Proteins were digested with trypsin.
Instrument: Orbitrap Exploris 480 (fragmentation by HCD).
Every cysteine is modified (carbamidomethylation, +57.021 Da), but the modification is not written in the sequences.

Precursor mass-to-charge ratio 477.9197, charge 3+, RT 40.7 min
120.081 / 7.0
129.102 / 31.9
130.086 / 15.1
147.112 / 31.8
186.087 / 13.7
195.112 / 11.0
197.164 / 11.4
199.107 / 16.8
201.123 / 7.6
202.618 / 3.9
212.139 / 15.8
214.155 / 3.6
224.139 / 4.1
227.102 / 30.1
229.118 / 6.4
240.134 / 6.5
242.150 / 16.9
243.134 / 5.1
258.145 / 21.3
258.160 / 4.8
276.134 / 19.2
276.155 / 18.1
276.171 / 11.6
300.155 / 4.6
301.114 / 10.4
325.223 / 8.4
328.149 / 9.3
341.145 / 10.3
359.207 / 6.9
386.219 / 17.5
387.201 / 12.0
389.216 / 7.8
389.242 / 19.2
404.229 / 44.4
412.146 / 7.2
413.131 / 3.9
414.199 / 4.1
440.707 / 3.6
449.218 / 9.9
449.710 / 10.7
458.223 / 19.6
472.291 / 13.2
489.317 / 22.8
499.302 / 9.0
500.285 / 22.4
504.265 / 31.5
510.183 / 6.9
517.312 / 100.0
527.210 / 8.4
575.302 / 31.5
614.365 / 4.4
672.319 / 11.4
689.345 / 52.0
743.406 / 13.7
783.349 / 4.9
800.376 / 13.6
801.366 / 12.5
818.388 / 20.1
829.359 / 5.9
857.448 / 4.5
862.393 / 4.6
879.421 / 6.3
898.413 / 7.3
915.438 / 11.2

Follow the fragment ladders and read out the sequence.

The precursor ion (m/z 477.9197, charge 3+) has a neutral mass of 1430.737 Da.

y series from the C-terminal end, starting value H2O + H+ (19.018):
y1 147.112: +128.094 = K
y2 276.155: +129.043 = E
y3 389.242: +113.087 = L/I
y4 504.265: +115.023 = D
y5 575.302: +71.037 = A
y6 689.345: +114.043 = N
y7 818.388: +129.043 = E
y8 915.438: +97.050 = P
Gap from the last y ion to MH+: 516.31 = a gap (residues unknown)

b ions, from the N-terminus, starting at a proton (1.007):
b2 276.171: +275.164 = perhaps F + K (order unknown)
b3 404.229: +128.058 = Q
b4 517.312: +113.083 = L/I
b5 614.365: +97.053 = P
b6 743.406: +129.041 = E
b7 857.448: +114.042 = N

Putting the steps together: {275.164}QLPENADLEK. This is not a full sequence. I and L are not distinguished.

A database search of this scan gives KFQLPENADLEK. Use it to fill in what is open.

- KF: calculated 275.163, observed 275.164
Calculated mass 1430.741 Da; observed 1430.737 Da.

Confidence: 0.99
Explained peaks:
Imm-F 120.081
y1-H2O 129.102
y1-NH3 130.086
y1 147.112
internal NA 186.087
internal PE-CO 199.107
internal DL-CO 201.123
b3^2+ 202.618
internal QL-CO 214.155
internal PE 227.102
internal DL 229.118
internal QL 242.150
internal LE 243.134
y2-H2O 258.145
b2-H2O 258.160
internal FQ 276.134
y2 276.155
b2 276.171
internal ADL 300.155
internal NAD 301.114
internal PEN 341.145
b3-H2O 386.219
b3-NH3 387.201
internal FQL 389.216
y3 389.242
b3 404.229
internal NADL 414.199
y8-H2O^2+ 449.218
y8-NH3^2+ 449.710
y8^2+ 458.223
a4 489.317
b4-H2O 499.302
b4-NH3 500.285
y4 504.265
b4 517.312
internal PENAD 527.210
y5 575.302
b5 614.365
y6-NH3 672.319
y6 689.345
b6 743.406
y7-H2O 800.376
y7-NH3 801.366
y7 818.388
b7 857.448
y8-NH3 898.413
y8 915.438